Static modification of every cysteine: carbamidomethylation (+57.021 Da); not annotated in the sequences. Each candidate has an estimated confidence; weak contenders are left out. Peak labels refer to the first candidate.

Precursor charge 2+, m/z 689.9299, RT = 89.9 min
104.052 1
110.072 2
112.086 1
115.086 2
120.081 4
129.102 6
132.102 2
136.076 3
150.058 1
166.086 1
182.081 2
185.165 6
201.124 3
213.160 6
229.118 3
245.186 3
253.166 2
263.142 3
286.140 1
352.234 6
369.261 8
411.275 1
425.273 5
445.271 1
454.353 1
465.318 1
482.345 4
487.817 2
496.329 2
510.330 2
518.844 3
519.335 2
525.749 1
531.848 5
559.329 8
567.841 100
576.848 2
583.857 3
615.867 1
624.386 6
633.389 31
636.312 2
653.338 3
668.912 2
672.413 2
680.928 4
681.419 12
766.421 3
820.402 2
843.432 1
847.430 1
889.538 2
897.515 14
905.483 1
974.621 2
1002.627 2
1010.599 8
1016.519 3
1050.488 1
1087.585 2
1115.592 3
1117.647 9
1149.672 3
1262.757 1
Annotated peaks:
132.102  y1
245.186  y2
897.515  y8
1010.599  y9
583.857  y10(2+)
213.160  b2
369.261  b3
482.345  b4
425.273  b7(2+)
510.330  b9(2+)
567.841  b10(2+)
624.386  b11(2+)
1149.672  y10-17
1262.757  y11-17
352.234  b3-17
465.318  b4-17
889.538  b8-17
445.271  b8-17(2+)
1002.627  b9-17
1117.647  b10-17
559.329  b10-17(2+)
615.867  b11-17(2+)
185.165  a2
454.353  a4
680.928  prec-18(2+)
681.419  prec-17(2+)
201.124  internal ID-28
229.118  internal ID
286.140  internal GID
653.338  internal PNRGID
112.086  imm(R-17)
Candidate: VLRIPNRGIDLL
Reliability: very high, 99%
Close rivals: nothing close
PTMs: none
Molecular formula: C62H111N19O16
Error: -0.3 ppm
Intensity explained: 70%
Cleavages seen: 7 of 11
Source protein: Matrin-3 (MATR3, P43243)
Residues: 576-587
Precursor neutral mass: 1377.845 Da
Order not fixed by the main ion series: V1-L2, P5-R7, G8-I9

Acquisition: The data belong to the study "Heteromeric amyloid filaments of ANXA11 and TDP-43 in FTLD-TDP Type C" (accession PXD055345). Derived from Homo sapiens. The sample: material: prefrontal cortex, sarkosyl-insoluble filament extract; clinical group: FTLD-TDP type C; extract: sarkosyl-insoluble, chymotrypsin digest; fraction: 3. Digestion enzyme: chymotrypsin. Which instrument and fragmentation? Q Exactive Plus and HCD.